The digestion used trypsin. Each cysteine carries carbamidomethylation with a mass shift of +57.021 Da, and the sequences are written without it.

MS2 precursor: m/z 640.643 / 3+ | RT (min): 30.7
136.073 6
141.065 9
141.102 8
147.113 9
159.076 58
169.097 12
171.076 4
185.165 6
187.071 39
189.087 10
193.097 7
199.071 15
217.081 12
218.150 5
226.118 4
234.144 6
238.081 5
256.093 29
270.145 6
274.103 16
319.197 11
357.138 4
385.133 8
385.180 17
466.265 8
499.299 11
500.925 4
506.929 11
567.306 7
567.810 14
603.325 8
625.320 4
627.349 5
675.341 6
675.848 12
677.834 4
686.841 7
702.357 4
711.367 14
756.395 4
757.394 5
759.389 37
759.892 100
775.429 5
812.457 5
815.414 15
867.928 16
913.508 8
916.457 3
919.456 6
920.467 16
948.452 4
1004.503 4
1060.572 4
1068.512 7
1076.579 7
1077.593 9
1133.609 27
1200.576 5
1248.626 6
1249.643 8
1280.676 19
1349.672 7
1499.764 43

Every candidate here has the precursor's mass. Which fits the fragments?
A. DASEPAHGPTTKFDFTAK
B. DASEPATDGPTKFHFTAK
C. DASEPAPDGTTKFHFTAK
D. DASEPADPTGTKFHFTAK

B, DASEPATDGPTKFHFTAK. Matched b and y ions: 9 for A, 14 for B, 10 for C and 10 for D.

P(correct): 0.99
Annotated peaks:
  141.102 int PA-CO
  147.113 y1
  159.076 a2
  169.097 int PA
  187.071 b2
  189.087 int SE-CO
  199.071 int SE-H2O
  217.081 int SE
  218.150 y2
  256.093 b3-H2O
  270.145 int PAT
  274.103 b3
  319.197 y3
  385.133 b4-H2O
  466.265 y4
  567.306 y10++
  603.325 y5
  675.341 y12++
  702.357 y13-NH3++
  759.389 y14++
  1076.579 y9
  1133.609 y10
  1248.626 y11
  1349.672 y12
  1499.764 y14-H2O